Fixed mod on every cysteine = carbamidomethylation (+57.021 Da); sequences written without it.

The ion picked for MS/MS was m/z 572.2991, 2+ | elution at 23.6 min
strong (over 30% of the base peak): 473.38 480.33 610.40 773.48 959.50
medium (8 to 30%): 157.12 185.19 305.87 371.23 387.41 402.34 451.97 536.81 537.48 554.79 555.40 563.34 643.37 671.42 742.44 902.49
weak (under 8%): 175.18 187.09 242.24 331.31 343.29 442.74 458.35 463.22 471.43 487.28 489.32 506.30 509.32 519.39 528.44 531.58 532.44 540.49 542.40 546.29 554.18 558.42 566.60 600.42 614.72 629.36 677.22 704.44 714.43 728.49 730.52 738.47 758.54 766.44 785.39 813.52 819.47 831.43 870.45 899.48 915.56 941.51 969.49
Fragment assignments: a2 or y1-H2O at 157.12, y1 at 175.18, b2 at 185.19, b3 at 242.24, y6++ at 305.87, y3 at 331.31, a4 at 343.29, b4 at 371.23, y7++ at 387.41, y4 at 402.34, y8++ at 451.97, y5 at 473.38, y9++ at 480.33, a5 at 506.30, y10++ at 536.81, precursor-H2O++ at 563.34, y6 at 610.40, a6 at 643.37, b6 at 671.42, a7 at 714.43, b7 at 742.44, y7 at 773.48, b8 at 813.52, b9 at 870.45, y8 at 902.49, y9 at 959.50, b10 at 969.49
Proposed peptide: ALGEYHAAGVR - 99%
Monoisotopic mass: 1142.5833 Da
Bonds covered: 10 of 10
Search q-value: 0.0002
Residues whose order the peaks leave open: none

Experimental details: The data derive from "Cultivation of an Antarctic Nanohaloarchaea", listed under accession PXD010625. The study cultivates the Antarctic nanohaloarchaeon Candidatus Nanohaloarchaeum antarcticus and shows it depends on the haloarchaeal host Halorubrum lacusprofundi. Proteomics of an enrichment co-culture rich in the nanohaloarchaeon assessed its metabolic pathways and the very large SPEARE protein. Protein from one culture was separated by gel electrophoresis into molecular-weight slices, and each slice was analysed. Conditions of this sample: run type: fraction series; organism: Candidatus Nanohaloarchaeum antarcticus with Halorubrum lacusprofundi (enrichment co-culture); material: cells (whole cell protein extract); extract: SDS-PAGE gel slice, in-gel trypsin digest; fraction: gel slice below 52 kDa. The proteins had been digested by trypsin. Instrument used: Orbitrap Fusion Lumos. Fragments were measured at unit resolution, so match them within 0.5 m/z.